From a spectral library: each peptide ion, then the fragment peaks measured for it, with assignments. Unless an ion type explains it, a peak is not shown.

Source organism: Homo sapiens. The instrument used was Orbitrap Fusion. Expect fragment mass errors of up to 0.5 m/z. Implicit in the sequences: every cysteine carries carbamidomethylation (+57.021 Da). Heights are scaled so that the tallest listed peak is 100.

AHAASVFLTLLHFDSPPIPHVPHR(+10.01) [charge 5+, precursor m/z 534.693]
185.1	26 y1
209.1	36 b2
280.2	27 b3
328.2	20 y5++
351.1	13 b4
376.8	75 y6++
419.2	64 y3
438.2	25 b5
518.3	29 y4
519.2	48 b6-H2O
520.2	18 b6-H2O isotope
537.3	32 b6
538.2	9 b6 isotope
573.9	11 y10++
655.4	18 y5
684.4	20 b7
685.3	12 b7 isotope
705.0	10 y12++ or b13++
752.4	100 y6
753.4	40 y6 isotope
962.5	14 y8
Certainty: 99%